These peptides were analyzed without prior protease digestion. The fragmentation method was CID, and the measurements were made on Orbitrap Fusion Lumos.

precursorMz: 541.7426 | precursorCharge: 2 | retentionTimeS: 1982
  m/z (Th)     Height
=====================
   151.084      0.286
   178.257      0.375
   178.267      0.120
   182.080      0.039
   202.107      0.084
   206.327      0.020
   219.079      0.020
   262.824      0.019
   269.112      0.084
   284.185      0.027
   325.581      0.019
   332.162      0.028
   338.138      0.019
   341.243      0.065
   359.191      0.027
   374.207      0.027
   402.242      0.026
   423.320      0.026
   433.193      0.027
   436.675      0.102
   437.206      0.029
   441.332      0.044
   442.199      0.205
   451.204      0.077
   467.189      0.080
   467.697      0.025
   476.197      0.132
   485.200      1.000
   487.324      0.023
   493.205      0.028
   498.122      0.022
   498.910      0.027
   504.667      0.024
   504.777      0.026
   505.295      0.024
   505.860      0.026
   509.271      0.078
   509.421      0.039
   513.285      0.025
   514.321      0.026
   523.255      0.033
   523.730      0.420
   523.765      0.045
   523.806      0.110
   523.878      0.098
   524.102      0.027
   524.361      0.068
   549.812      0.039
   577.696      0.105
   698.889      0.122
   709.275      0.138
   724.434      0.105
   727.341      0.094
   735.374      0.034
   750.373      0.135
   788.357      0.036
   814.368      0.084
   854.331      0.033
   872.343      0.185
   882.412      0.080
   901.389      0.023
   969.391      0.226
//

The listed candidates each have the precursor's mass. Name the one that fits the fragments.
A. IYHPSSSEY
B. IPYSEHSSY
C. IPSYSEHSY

Best fit: B
b and y ions matched: 5 for A, 13 for B and 9 for C.

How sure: 99%
Explained peaks: 182.080 -> y1+, 269.112 -> y2+, 493.205 -> y4+, 709.275 -> y6+, 872.343 -> y7+, 436.675 -> y7++, 969.391 -> y8+, 485.200 -> y8++, 374.207 -> b3+, 727.341 -> b6+, 814.368 -> b7+, 901.389 -> b8+, 451.204 -> b8++, 338.138 -> y3-H2O+, 854.331 -> y7-H2O+, 476.197 -> y8-H2O++, 442.199 -> b8-H2O++